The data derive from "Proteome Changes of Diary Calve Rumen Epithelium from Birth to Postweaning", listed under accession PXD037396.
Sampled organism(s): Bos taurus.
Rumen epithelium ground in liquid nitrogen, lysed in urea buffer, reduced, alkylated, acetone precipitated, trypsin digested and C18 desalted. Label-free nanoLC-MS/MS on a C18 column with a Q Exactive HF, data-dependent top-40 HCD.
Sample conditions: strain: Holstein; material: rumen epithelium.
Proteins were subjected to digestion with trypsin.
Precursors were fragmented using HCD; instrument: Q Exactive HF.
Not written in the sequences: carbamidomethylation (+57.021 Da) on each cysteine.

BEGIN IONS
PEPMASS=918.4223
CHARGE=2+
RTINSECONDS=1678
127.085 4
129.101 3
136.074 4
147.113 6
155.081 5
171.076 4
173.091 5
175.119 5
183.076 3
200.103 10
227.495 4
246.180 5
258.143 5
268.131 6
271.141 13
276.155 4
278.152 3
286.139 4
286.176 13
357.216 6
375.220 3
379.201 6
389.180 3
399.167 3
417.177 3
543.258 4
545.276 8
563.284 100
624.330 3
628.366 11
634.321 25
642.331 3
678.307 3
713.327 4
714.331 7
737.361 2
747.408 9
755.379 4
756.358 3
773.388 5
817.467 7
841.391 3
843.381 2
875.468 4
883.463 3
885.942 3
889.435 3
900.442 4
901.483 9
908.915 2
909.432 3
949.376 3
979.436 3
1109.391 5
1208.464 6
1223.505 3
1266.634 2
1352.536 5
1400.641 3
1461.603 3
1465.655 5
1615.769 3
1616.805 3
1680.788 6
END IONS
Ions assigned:
147.11 y1 +K
276.16 y2 +E
375.22 y3 +V
628.37 y6 +PGV
1400.64 y13
949.38 b9
1109.39 b10 +C
1208.46 b11 +V
1461.60 b14 +PGV
129.10 y1-H2O
258.14 y2-H2O
357.22 y3-H2O
756.36 y14-NH3++
909.43 precursor-H2O++
136.07 imm. Y
Top candidate: SGYQGDGFHCVPGVVEK (0.90)
Chemical formula: C80H118N22O26S | Calculated monoisotopic mass: 1834.8308 Da | Mass error: -0.4 ppm | Explained intensity: 16% | Source protein: Nidogen-1 (NID1, A6QNS6) | Protein positions: 827-843 | Taxon: Bos taurus | Order taken from the database: S1-Q4, G5-H9, P12-V14